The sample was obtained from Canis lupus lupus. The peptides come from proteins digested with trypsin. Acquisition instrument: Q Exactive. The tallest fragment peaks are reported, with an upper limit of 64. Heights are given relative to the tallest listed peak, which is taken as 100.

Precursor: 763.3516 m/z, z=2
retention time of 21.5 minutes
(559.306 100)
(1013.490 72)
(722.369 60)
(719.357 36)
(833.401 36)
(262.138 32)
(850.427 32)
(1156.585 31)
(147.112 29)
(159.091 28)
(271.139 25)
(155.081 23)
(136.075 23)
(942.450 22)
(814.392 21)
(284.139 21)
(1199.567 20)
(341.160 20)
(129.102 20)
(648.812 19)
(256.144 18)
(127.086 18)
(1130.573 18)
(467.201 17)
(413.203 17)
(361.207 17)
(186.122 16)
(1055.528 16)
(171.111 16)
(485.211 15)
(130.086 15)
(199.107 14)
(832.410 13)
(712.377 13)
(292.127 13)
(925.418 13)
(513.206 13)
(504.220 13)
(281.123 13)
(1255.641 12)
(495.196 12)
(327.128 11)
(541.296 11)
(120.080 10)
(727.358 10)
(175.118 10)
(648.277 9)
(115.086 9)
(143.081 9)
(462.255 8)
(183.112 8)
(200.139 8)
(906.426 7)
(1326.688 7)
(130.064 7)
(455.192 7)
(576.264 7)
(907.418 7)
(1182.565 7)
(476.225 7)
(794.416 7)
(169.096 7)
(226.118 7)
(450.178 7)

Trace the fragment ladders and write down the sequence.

From precursor m/z 763.3516 and charge 2+, the neutral mass comes to 1524.689 Da.

The y ions, taken from the C-terminus, build up from water plus a proton (19.018):
y1 147.112: +128.094 = K
y2 262.138: +115.026 = D
y3 361.207: +99.069 = V
y4 462.255: +101.048 = T
y5 559.306: +97.051 = P
y6 722.369: +163.063 = Y
y7 850.427: +128.058 = Q
y8 1013.490: +163.063 = Y
y9 1199.567: +186.077 = W
How far from the last y ion to MH+? 326.13 = a mass that would fit Y + Y

Start at 1.007 (a proton) and follow the b series from the N-terminus:
b? 327.128: +326.121 = a mass that would fit Y + Y
b? 513.206: +186.078 = W

These steps get as far as <326.121>WYQYPTVDK, leaving the gaps open.

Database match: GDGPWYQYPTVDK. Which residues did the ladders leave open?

The gap of 326.121 is GDGP, calculated 326.123.
The whole peptide comes to 1524.689 Da, against 1524.689 measured.

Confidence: 0.99
Fragment ions: internal GP-CO (127.086) | y1-H2O (129.102) | y1-NH3 (130.086) | immonium Y (136.075) | y1 (147.112) | internal GP (155.081) | immonium W (159.091) | internal PT-CO (171.111) | internal PT (199.107) | internal PW-CO (256.144) | y2 (262.138) | internal PW (284.139) | internal YQ (292.127) | b4 (327.128) | internal GPW (341.160) | y3 (361.207) | internal PTVD (413.203) | internal YQY (455.192) | y4 (462.255) | a5 (485.211) | b5-H2O (495.196) | internal GPWY (504.220) | b5 (513.206) | y5-H2O (541.296) | y5 (559.306) | y10++ (648.812) | y6 (722.369) | y7-H2O (832.410) | y7-NH3 (833.401) | y7 (850.427) | y8 (1013.490) | y9 (1199.567)